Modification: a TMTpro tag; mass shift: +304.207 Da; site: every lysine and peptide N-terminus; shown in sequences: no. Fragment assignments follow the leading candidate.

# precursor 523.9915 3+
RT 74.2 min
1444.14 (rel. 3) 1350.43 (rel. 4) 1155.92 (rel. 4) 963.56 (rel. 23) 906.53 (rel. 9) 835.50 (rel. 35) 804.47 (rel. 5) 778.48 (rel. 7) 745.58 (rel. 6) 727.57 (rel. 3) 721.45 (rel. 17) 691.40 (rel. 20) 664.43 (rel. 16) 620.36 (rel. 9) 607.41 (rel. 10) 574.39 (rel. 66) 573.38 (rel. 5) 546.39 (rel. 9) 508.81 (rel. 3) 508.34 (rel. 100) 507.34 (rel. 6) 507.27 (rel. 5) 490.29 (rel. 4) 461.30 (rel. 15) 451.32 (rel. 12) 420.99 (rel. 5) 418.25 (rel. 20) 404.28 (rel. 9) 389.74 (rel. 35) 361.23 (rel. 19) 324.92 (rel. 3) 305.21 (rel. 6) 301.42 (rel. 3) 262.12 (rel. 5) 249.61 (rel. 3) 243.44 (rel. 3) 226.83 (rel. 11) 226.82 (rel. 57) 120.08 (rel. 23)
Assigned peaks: immonium F at 120.08, int(FGG) at 262.12, intact tag at 305.21, b1 at 404.28, y1 at 451.32, b2 at 461.30, y2 at 508.34, a3 at 546.39, b3 at 574.39, y3 at 607.41, y4 at 664.43, b4 at 721.45, b5 at 778.48, b6 at 835.50, b7 at 906.53, b8 at 963.56
Assignment: VGLFGGAGVGK (secure)
Mods: only the fixed ones
Chemical formula: C60[13C]14H122N14[15N]4O18
Calculated monoisotopic mass: 1568.9536 Da
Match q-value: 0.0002
Precursor neutral mass: 1568.953 Da

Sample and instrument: The peptides come from proteins digested with trypsin. Acquisition instrument: Orbitrap Fusion Lumos.